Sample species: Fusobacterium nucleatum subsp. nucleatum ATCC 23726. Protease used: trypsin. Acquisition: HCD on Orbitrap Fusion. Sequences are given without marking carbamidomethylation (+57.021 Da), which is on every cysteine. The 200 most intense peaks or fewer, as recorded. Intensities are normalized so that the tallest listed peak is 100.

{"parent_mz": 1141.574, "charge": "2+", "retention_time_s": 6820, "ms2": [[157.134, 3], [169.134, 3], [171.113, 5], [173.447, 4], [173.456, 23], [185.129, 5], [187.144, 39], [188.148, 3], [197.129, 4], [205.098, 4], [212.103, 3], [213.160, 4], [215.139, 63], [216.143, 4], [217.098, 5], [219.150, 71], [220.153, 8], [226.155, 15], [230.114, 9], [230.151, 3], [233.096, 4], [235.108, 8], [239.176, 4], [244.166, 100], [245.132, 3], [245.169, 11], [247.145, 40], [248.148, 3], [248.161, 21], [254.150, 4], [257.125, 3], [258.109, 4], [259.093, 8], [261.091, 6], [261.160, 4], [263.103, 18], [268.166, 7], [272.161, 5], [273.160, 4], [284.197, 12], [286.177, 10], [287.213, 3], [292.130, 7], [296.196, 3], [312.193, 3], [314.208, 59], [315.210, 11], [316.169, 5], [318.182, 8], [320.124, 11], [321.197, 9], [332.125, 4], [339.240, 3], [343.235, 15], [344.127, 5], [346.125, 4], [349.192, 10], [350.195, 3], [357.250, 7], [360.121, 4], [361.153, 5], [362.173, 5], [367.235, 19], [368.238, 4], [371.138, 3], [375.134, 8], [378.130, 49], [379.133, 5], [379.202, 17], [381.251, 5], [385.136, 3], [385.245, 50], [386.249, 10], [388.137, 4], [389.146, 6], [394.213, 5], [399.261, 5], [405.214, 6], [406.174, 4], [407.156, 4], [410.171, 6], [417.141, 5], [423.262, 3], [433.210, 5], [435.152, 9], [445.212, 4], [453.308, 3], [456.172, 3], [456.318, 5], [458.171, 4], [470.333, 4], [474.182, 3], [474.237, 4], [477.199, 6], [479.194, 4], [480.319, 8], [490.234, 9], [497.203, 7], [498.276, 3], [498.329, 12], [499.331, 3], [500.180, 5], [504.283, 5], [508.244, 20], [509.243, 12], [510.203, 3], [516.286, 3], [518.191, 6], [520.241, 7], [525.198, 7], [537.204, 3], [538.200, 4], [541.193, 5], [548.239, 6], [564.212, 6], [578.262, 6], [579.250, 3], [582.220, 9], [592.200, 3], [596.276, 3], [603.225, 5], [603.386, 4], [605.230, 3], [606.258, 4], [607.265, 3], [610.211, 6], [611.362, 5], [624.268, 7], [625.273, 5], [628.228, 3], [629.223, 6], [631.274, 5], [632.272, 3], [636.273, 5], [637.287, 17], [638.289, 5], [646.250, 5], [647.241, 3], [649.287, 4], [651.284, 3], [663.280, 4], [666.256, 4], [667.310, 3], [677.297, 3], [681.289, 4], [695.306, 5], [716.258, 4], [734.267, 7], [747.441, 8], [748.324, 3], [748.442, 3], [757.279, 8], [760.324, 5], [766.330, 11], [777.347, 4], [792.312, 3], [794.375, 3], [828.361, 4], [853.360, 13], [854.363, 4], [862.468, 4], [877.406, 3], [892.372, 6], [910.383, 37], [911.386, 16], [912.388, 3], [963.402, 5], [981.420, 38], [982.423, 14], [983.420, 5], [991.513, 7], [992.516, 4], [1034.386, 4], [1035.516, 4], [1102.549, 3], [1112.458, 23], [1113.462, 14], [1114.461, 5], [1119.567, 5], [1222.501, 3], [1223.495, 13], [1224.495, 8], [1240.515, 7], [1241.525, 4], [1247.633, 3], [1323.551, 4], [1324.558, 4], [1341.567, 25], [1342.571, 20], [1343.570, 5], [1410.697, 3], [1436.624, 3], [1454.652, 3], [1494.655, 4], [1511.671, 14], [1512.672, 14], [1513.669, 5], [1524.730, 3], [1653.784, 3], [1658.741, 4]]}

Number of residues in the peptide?
Length: 20 residues.

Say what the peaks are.
y2	244.17
y3	343.24
y4	456.32
y5	603.39
y7	747.44
y8	862.47
y9	991.51
y10	1119.57
y11	1247.63
y12	1410.70
y13	1524.73
y14	1653.78
b2	215.14
b3	314.21
b4	385.25
b5	498.33
b9	1035.52
y2-H2O	226.16
y10-NH3	1102.55
b2-H2O	197.13
b3-H2O	296.20
b4-H2O	367.24
b5-H2O	480.32
b6-H2O	611.36
a2	187.14
a4	357.25
a5	470.33
int. LVA	284.20
int. GSF	292.13
int. AIM	316.17
int. MEN	375.13
int. ENY-H2O	389.15
int. GSFL	405.21
int. NYQ	406.17
int. ENY	407.16
int. AIME	445.21
int. MENY	538.20
a2 iso1	188.15
b2 iso1	216.14
y2 iso1	245.17
b3 iso1	315.21
b4-H2O iso1	368.24
b4 iso1	386.25
b5 iso1	499.33
y7 iso1	748.44
y9 iso1	992.52

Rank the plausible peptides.
TLVAIMENYQQEDGSFLVPK
Chance of being right: 0.99
Probably mixed in: FVFDDFGLTQMAGSEEEMTK (2+), giving b2 247.15, y2 248.16, y3 379.20, b3 394.21, y4 508.24, b4 509.24, b5 624.27, y5 637.29, y6 766.33, b7 828.36, y7 853.36, y8 910.38, y9 981.42, y10 1112.46, y11 1240.52, y12 1341.57, y13 1454.65, y14 1511.67, y15 1658.74